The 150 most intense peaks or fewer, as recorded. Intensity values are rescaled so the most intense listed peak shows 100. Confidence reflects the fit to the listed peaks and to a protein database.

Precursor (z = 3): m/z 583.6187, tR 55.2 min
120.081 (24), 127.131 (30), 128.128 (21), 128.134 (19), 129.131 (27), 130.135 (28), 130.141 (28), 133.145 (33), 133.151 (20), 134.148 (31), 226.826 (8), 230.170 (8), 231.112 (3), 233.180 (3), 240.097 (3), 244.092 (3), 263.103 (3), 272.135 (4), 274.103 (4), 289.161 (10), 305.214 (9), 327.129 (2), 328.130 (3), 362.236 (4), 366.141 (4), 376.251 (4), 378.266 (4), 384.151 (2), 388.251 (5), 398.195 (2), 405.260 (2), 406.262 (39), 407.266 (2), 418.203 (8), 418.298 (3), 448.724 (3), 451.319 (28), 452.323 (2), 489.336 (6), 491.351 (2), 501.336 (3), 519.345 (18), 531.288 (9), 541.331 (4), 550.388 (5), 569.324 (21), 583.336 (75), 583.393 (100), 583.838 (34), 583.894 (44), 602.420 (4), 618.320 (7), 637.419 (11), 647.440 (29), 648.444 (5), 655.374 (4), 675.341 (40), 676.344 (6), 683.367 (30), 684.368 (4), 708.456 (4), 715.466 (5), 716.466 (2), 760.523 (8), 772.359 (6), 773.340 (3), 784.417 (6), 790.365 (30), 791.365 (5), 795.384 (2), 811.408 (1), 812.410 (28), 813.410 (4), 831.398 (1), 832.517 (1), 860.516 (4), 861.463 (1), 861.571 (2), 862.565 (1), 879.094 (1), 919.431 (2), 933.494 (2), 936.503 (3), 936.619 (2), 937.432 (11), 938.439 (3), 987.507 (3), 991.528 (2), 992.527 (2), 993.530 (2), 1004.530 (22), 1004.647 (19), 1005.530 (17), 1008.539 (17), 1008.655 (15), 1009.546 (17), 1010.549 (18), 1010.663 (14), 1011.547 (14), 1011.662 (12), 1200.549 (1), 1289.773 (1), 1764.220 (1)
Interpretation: [TMTpro]-TYNEFDGSLENR
Conf.: secure, 99%
Calculated mass: 1747.8338 Da; Precursor mass error: +0.3 ppm; Share of listed intensity explained: 47%; Bond coverage: 10 of 11; Protein match: Asparaginase (aspG, Q6MHB7); Species: Bdellovibrio bacteriovorus; Order taken from the database: N11-R12
Assignments:
m/z 120.08: F immonium
m/z 127.13: reporter
m/z 128.13: reporter
m/z 128.13: reporter
m/z 129.13: reporter
m/z 130.14: reporter
m/z 130.14: reporter
m/z 133.15: reporter
m/z 133.15: reporter
m/z 134.15: reporter
m/z 244.09: int. NE
m/z 263.10: int. FD
m/z 272.14: y(2)-NH3
m/z 289.16: y(2)
m/z 305.21: cleaved tag
m/z 378.27: a(1)
m/z 406.26: b(1)
m/z 407.27: b(1)+i
m/z 418.20: y(3)
m/z 531.29: y(4)
m/z 541.33: a(2)
m/z 569.32: b(2)
m/z 618.32: y(5)
m/z 655.37: a(3)
m/z 675.34: y(6)
m/z 676.34: y(6)+i
m/z 683.37: b(3)
m/z 684.37: b(3)+i
m/z 772.36: y(7)-H2O
m/z 773.34: y(7)-NH3
m/z 784.42: a(4)
m/z 790.37: y(7)
m/z 791.37: y(7)+i
m/z 795.38: b(4)-NH3
m/z 812.41: b(4)
m/z 813.41: b(4)+i
m/z 919.43: y(8)-H2O
m/z 937.43: y(8)
m/z 938.44: y(8)+i
m/z 1200.55: b(8)-H2O

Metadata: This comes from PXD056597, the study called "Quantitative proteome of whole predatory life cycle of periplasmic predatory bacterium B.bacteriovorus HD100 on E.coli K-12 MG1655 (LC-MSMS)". The sample was obtained from Bdellovibrio bacteriovorus HD100. Recorded for this sample: strain: HD100 and K-12 MG1655; material: cell pellet; genotype: wild type; medium: Ca/HEPES buffer. The proteins underwent trypsin digestion. Acquisition was done on Orbitrap Fusion Lumos.